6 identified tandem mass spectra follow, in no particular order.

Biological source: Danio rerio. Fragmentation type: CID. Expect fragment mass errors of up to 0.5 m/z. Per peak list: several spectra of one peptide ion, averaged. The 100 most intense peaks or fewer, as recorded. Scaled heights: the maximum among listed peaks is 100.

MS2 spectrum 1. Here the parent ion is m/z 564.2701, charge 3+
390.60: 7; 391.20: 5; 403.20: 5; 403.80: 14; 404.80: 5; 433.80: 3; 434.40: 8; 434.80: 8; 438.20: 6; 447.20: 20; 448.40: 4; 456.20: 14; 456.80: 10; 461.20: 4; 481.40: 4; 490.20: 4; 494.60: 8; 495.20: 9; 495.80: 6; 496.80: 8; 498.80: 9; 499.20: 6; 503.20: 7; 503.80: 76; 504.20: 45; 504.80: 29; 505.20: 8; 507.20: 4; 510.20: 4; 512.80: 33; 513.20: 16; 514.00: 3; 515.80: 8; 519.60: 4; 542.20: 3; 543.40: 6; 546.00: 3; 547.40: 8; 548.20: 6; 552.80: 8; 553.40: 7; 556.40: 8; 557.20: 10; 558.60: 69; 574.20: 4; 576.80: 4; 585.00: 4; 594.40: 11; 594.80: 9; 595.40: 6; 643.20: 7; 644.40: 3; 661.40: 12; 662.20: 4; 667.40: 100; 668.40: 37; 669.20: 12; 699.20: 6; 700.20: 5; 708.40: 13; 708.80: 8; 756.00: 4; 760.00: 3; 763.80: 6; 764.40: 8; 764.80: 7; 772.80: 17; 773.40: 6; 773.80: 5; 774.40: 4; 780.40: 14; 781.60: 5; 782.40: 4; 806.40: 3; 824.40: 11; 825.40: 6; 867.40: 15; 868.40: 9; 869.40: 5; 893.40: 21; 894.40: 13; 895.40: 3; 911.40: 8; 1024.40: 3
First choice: HTYTASYSIYDLEK, probability 99%
Bonds covered: 9 of 13
Residues whose order the peaks leave open: H1-T4, D11-L12
Fragment matches:
y5: 667.40
b9-H2O^2: 503.80
parent-H2O^3: 558.60
y4: 504.20
y5 M+1: 668.40
b9^2: 512.80
b8-H2O: 893.40
b8-H2O^2: 447.20
b13^2: 772.80
y7: 867.40
b8^2: 456.20
y6: 780.40
b7-H2O^2: 403.80
b8-H2O M+1: 894.40
b12^2: 708.40
b6: 661.40
b10^2: 594.40
b7: 824.40
y7 M+1: 868.40
y7^2: 434.40
y8^2: 515.80
b8: 911.40
b4: 503.20
b7 M+1: 825.40
y6 M+1: 781.60
b5: 574.20
b9: 1024.40

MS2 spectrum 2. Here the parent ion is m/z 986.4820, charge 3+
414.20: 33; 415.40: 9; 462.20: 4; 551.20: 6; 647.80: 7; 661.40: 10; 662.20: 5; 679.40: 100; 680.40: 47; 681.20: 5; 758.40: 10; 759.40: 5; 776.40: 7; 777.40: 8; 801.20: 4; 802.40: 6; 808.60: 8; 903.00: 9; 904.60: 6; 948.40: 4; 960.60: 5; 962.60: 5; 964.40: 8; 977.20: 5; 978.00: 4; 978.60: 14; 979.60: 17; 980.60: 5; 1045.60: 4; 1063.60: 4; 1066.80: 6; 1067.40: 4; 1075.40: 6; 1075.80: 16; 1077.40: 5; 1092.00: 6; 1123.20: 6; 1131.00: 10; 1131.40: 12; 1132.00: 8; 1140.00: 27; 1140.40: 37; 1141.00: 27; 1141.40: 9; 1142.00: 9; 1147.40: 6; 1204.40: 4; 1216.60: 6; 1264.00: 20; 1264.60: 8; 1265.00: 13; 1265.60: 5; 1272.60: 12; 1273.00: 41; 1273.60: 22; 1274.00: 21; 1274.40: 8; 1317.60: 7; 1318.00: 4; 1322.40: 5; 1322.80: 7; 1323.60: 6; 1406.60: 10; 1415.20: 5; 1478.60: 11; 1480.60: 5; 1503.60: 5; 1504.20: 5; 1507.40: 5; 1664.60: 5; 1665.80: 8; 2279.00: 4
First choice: NTVFTNVGETSDGGVWWEGLEPPAPGIK, probability 99%
Bonds covered: 12 of 27
Residues whose order the peaks leave open: N1-F4, T5-N6, G8-E9, S11-V15, W17-E18, G19-L20, P22-A24, P25-I27
Fragment matches:
y7: 679.40
y7 M+1: 680.40
b24^2: 1273.00
b21^2: 1140.40
y4: 414.20
y22^2: 1141.00
b24-H2O^2 or b24-NH3^2: 1264.00
b20^2: 1075.80
y10: 978.60
b15: 1478.60
b21-H2O^2: 1131.00
y7-H2O: 661.40
b7-H2O: 758.40
b27^2: 1406.60
y4 M+1: 415.40
y8: 808.60
b7: 776.40
y10-H2O: 960.60
b9: 962.60
b16: 1664.60
b10: 1063.60
b4: 462.20
b21: 2279.00
b10-H2O: 1045.60

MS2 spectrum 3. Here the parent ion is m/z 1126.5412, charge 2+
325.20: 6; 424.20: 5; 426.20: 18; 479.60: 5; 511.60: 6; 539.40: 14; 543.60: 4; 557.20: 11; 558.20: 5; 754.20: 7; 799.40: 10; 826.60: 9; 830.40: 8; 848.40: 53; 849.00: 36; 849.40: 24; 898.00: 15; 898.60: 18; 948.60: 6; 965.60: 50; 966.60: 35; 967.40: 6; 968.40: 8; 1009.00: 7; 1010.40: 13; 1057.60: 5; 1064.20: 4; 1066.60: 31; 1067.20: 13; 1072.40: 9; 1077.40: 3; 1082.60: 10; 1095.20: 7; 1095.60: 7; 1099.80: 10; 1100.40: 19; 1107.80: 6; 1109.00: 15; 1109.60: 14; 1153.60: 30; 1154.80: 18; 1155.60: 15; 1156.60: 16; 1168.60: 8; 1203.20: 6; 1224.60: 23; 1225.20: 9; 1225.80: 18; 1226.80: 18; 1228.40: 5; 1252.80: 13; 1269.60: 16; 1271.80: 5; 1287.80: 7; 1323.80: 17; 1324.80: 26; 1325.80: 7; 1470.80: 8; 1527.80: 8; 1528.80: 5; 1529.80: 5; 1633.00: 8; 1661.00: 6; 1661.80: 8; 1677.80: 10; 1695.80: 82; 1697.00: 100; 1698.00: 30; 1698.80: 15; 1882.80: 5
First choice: EAGISVPAGM[Oxidation]VASTPDEAYTAAK, probability 90%
Bonds covered: 9 of 22
Residues whose order the peaks leave open: E1-S5, P7-A8, P15-K23
Fragment matches:
y17 M+1: 1697.00
y17: 1695.80
y17^2: 848.40
y9: 965.60
y9 M+1: 966.60
y10: 1066.60
y11: 1153.60
y12: 1224.60
y13: 1323.80
b14-H2O: 1269.60
y18^2: 898.00
b6-H2O: 539.40
b12-NH3: 1082.60
y17-H2O: 1677.80
y14: 1470.80
b13-H2O: 1168.60
y15: 1527.80
b14: 1287.80
y9-NH3: 948.60
y15 M+1: 1528.80

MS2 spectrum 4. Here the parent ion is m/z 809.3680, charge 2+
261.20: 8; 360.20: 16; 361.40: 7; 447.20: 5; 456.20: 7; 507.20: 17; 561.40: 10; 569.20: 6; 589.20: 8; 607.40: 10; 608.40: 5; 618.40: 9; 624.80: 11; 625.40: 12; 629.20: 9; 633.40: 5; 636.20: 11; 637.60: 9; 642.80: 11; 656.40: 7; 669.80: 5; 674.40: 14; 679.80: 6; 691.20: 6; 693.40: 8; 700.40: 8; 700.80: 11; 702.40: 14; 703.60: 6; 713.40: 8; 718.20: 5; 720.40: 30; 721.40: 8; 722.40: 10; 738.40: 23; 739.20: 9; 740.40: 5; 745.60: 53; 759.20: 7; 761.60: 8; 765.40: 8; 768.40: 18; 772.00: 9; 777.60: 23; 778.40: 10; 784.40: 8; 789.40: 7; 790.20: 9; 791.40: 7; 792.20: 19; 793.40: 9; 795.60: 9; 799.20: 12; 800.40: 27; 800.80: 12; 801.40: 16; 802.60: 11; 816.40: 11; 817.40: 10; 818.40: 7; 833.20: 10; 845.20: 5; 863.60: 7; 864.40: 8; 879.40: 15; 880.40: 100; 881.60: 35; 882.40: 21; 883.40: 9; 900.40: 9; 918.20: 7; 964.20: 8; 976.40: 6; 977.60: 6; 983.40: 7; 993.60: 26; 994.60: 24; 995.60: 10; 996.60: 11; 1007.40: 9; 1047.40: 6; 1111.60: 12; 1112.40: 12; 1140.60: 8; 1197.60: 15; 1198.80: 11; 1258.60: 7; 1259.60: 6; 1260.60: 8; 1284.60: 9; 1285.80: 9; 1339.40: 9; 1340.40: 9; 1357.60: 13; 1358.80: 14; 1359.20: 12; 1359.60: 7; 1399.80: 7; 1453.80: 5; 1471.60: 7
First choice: AFDSGM[Oxidation]LPM[Oxidation]EFVNK, probability 99%
Bonds covered: 11 of 13
Residues whose order the peaks leave open: A1-F2, P8-M9
Fragment matches:
y7: 880.40
y7 M+1: 881.60
b7-H2O: 720.40
parent-H2O^2: 800.40
y8: 993.60
b7: 738.40
y4: 507.20
y3: 360.20
y10: 1197.60
b12: 1357.60
b6: 625.40
b10: 1111.60
y11^2: 642.80
y5: 636.20
b6-H2O: 607.40
y11: 1284.60
y5-H2O: 618.40
b7-H2O M+1: 721.40
y9: 1140.60
y2: 261.20
y12^2: 700.40
y6-H2O: 765.40
b11: 1258.60
y12: 1399.80
b13: 1471.60
b11 M+1: 1259.60
b13-H2O: 1453.80
b6-H2O M+1: 608.40

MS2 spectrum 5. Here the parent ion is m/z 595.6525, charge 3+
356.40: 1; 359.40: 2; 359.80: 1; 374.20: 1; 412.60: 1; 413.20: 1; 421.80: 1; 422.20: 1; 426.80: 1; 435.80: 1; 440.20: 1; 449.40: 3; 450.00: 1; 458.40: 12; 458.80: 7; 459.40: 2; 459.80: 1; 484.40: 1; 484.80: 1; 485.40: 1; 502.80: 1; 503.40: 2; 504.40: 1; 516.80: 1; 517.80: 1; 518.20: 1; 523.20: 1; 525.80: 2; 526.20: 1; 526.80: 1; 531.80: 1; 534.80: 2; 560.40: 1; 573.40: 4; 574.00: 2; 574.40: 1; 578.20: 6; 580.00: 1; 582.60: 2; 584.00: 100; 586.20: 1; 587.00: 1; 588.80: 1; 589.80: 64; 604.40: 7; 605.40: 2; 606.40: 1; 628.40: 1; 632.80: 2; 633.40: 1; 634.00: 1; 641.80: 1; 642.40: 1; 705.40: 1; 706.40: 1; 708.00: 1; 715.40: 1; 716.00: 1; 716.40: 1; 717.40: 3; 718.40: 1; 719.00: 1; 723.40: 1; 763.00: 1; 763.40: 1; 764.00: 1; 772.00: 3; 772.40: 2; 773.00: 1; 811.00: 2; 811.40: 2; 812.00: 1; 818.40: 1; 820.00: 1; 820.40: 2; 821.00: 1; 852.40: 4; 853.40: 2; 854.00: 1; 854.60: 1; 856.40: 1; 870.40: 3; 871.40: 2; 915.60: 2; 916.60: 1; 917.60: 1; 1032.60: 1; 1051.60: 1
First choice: ELLTHEFPTLTEQVK, probability 99%
Bonds covered: 5 of 14
Residues whose order the peaks leave open: E1-L2, L3-F7, P8-T9, E12-K15
Fragment matches:
parent-H2O^3: 589.80
y8^2: 458.40
y5: 604.40
b7-H2O: 852.40
y6: 717.40
b7: 870.40
y13^2: 772.00
y8-H2O^2: 449.40
b7-H2O M+1: 853.40
y4: 503.40
y8: 915.60
b14-H2O^2: 811.00
y5 M+1: 605.40
b7 M+1: 871.40
y6 M+1: 718.40
y8 M+1: 916.60
y4 M+1: 504.40

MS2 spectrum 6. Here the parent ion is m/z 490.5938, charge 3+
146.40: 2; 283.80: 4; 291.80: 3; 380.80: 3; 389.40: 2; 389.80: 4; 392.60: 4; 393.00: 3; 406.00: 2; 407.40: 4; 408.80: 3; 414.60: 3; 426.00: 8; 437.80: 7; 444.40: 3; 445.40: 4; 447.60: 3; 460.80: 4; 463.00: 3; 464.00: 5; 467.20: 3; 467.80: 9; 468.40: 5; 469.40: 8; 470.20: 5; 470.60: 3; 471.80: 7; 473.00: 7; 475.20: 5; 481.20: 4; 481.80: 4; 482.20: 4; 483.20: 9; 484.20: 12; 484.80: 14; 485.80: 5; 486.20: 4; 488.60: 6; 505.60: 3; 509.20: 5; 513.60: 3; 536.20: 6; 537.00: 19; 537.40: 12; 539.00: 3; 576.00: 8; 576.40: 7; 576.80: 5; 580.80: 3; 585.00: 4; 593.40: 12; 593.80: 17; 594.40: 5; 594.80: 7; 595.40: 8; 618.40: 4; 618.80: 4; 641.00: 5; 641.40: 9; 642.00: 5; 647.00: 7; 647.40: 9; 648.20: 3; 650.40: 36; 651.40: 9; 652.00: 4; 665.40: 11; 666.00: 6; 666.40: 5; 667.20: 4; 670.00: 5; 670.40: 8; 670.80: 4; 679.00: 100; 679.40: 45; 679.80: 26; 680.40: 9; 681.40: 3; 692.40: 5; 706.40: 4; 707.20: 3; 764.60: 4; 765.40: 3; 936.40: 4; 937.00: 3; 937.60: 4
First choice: IGILHGDVEEM[Oxidation]LK, probability 99%
Bonds covered: 8 of 12
Residues whose order the peaks leave open: G6-D7, E10-K13
Fragment matches:
y12^2: 679.00
y11^2: 650.40
y10^2: 593.80
parent-H2O^3: 484.80
y9^2: 537.40
y5: 665.40
y11-H2O^2: 641.40
b9^2: 467.80
y5-H2O: 647.40
y4: 536.20
y8: 936.40
b7: 706.40